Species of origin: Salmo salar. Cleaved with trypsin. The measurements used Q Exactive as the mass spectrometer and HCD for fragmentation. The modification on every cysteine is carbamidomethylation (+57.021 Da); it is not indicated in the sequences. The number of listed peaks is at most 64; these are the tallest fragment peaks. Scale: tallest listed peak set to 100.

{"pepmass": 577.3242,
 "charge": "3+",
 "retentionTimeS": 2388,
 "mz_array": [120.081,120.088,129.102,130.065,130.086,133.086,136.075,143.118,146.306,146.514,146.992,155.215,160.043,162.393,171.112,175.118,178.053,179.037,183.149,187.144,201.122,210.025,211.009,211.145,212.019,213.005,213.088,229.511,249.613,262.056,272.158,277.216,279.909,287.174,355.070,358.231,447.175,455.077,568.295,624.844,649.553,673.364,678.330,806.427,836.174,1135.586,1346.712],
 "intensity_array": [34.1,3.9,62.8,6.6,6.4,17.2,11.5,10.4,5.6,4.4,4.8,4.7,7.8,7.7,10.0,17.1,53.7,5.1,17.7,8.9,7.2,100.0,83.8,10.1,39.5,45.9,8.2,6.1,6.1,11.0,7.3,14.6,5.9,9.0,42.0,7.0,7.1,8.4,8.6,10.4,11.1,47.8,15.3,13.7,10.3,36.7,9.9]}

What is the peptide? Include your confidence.
LGITPLSELKQNFNR
P(correct): 99%
Other possibilities: none

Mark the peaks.
120.081,immonium F
143.118,a2
171.112,b2
175.118,y1
272.158,internal-GIT
568.295,y9^2
624.844,y10^2
673.364,y11^2
678.330,y5
806.427,y6
1135.586,y9